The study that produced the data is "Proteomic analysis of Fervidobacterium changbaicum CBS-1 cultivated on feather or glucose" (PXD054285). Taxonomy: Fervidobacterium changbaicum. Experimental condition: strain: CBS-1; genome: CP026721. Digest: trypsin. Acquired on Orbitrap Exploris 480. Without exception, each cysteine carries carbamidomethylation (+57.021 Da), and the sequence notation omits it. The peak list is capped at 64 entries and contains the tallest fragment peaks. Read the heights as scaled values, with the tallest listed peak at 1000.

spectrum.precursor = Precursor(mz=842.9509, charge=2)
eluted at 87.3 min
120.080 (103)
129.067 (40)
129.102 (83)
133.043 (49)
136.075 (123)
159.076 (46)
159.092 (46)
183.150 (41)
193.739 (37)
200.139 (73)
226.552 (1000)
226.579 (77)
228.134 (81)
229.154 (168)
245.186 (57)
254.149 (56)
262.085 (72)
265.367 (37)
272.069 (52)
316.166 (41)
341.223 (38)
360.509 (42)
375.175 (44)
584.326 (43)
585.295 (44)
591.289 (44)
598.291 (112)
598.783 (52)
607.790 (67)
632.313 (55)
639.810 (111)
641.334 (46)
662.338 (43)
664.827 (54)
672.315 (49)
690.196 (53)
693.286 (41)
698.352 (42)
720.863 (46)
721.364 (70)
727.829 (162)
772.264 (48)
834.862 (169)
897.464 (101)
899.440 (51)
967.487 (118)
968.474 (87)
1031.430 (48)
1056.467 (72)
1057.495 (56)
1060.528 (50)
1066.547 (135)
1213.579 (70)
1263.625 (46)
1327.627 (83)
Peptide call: GTLGTIHATDVM[+15.9949]NLIL
Match confidence: probable
Modifications: oxidation on M12
Explained intensity: 18%
Backbone bonds with an ion: 6 of 15
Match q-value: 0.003
Source protein: Probable 2,3-bisphosphoglycerate-independent phosphoglycerate mutase (apgM, A0ABX5QQ66)
Position in protein: 377-392
Organism: Fervidobacterium changbaicum
Precursor neutral mass: 1683.887 Da
Fragment assignments: 245.186 y2 | 159.076 b2 | 967.487 b10 | 1066.547 b11 | 1213.579 b12 | 1327.627 b13 | 720.863 b14^2 | 254.149 b3-18 | 598.291 b12-18^2 | 1263.625 b13-64 | 721.364 b14^2+i